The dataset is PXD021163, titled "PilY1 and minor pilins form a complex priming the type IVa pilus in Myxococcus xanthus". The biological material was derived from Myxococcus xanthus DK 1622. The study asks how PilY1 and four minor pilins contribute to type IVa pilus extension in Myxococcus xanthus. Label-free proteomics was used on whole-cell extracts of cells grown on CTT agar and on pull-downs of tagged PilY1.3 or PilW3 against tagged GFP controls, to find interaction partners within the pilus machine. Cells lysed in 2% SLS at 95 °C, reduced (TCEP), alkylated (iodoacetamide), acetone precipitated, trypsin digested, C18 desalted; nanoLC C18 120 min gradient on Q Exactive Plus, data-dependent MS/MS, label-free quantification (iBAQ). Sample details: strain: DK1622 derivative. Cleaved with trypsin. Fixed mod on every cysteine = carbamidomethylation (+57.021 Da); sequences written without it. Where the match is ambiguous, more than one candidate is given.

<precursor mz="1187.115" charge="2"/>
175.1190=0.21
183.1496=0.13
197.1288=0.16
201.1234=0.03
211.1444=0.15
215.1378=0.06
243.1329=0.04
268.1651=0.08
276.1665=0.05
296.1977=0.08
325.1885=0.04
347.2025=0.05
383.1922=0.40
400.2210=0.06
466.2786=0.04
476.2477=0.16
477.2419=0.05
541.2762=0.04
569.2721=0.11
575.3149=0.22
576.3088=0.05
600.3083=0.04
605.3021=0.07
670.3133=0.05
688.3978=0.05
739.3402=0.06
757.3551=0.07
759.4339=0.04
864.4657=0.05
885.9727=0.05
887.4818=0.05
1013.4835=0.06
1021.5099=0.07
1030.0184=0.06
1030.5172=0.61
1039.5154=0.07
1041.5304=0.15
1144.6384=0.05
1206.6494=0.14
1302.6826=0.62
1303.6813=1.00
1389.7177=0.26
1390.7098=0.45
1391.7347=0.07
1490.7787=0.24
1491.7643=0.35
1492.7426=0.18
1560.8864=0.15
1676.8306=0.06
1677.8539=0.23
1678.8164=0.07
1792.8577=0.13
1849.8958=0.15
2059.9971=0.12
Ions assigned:
m/z 175.1190: y1 +R
m/z 276.1665: y2 +T
m/z 347.2025: y3 +A
m/z 476.2477: y4 +E
m/z 575.3149: y5 +V
m/z 688.3978: y6 +I
m/z 759.4339: y7 +A
m/z 887.4818: y8 +Q
m/z 1302.6826: y13
m/z 1389.7177: y14 +S
m/z 1490.7787: y15 +T
m/z 1676.8306: y16 +W
m/z 1030.0184: y20(2+)
m/z 215.1378: b2 +LT
m/z 1021.5099: y20-NH3(2+)
m/z 197.1288: b2-H2O
m/z 296.1977: b3-H2O
m/z 864.4657: b8-H2O
m/z 268.1651: int PLG
m/z 383.1922: int PLGD
m/z 569.2721: int PLGDW
m/z 1030.5172: y20(2+) M+1
m/z 1303.6813: y13 M+1
m/z 1390.7098: y14 M+1
What it could be: {"LTVPLGDWTSPGGGFQAIVEATR as its M+1 isotope": "70%", "LTVPLGDWTSPGGGFQ(deam)AIVEATR": "5%"}
The 1 Da shift has two readings: isotope or deamidation.
Measured neutral mass: 2372.215 Da (M+1 peak)